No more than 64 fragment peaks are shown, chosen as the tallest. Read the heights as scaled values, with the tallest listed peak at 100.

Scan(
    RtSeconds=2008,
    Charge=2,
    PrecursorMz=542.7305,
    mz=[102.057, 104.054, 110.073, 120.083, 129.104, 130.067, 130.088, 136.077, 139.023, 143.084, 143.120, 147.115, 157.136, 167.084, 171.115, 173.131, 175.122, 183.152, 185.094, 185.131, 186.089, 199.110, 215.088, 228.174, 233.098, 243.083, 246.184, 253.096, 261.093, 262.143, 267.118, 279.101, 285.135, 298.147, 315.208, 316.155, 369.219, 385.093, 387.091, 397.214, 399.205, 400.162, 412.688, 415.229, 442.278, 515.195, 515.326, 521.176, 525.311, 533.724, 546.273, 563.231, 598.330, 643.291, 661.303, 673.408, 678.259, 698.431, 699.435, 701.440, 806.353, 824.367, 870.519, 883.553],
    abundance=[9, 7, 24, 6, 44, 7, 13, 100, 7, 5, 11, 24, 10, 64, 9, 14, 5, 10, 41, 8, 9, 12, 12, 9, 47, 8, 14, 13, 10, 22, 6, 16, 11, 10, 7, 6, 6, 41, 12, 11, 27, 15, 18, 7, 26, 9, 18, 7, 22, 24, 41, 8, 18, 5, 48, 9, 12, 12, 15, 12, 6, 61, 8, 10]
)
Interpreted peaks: 147.115: y1, 262.143: y2, 399.205: y3, 546.273: y4, 661.303: y5, 824.367: y6, 412.688: y6^2+, 261.093: b2, 129.104: y1-18, 130.088: y1-17, 643.291: y5-18, 806.353: y6-18, 243.083: b2-18, 521.176: b4-18, 102.057: a1, 233.098: a2, 533.724: p-18^2+, 253.096: int HD, 279.101: int YD, 515.195: int DFHD, 563.231: int YDFH, 104.054: imm M, 110.073: imm H, 120.083: imm F, 136.077: imm Y
Possible sequences:
#1 EMYDFHDK (99%)
Molecular formula: C48H65N11O16S | Explained intensity: 52% | Backbone bonds with an ion: 6 of 7 | Stretches of unproven order: E1-M2

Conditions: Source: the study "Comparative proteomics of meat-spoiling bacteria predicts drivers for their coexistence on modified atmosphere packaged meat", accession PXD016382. Conditions of this sample: material: bacterial cells; medium: meat simulation medium; time: exponential growth phase. Proteolysis was carried out with trypsin. Setup: Q Exactive HF-X, HCD.